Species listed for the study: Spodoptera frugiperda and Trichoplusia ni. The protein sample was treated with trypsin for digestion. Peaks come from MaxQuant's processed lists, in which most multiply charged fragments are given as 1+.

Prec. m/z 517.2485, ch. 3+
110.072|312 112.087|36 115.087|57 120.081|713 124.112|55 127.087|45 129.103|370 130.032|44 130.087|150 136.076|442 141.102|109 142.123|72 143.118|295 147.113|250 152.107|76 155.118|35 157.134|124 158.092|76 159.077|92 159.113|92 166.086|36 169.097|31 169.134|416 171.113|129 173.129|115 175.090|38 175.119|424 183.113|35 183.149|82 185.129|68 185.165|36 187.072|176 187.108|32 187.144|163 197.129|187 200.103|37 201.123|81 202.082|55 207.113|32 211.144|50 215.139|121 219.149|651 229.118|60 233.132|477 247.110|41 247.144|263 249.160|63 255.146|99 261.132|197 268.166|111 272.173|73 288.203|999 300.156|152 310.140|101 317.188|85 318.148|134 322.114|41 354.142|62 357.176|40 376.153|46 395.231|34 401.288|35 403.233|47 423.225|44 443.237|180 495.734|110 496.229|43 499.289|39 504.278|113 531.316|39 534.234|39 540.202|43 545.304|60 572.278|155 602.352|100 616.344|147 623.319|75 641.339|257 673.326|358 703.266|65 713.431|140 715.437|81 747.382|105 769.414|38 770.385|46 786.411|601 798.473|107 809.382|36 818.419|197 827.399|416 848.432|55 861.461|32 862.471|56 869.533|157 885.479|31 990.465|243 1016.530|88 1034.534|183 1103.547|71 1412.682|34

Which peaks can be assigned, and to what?
175.119 y1
288.203 y2
403.233 y3
504.278 y4
641.339 y5
770.385 y6
827.399 y7
990.465 y8
495.734 y8^2+
1103.547 y9
261.132 b2
376.153 b3
158.092 y1-NH3
623.319 y5-H2O
809.382 y7-H2O
197.129 b2-CH4SO
233.132 a2
300.156 internal IDA
354.142 internal HTD
110.072 imm(H)
112.087 imm(R-NH3)
136.076 imm(Y)

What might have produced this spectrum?
M[Oxidation]IDALYGEHTDLR
Reliability: 99%

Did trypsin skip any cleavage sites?
Zero missed sites.

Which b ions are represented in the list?
b2 and b3.